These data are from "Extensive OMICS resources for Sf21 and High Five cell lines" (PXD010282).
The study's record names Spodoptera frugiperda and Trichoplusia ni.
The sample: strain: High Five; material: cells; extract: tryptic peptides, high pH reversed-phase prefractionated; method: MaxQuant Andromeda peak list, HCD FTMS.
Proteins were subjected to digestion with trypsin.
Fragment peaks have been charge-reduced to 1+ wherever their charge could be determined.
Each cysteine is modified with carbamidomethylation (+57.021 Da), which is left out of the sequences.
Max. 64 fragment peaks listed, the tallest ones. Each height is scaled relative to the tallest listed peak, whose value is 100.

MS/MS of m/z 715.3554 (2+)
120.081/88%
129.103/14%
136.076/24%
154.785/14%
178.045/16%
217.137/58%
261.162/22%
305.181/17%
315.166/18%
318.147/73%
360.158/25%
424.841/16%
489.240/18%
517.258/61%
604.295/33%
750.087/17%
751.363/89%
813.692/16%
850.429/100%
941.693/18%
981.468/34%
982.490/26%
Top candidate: STFLMVFSPDGTK (confidence 0.99)
Elemental formula: C65H100N14O20S; Precursor error: +0.2 ppm; Intensity explained: 67%; Backbone bonds with an ion: 6 of 12; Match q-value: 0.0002
Fragment ions: 305.18: y3; 517.26: y5; 604.30: y6; 751.36: y7; 850.43: y8; 981.47: y9; 129.10: y1-H2O; 318.15: b3-H2O; 261.16: FL internal; 120.08: imm F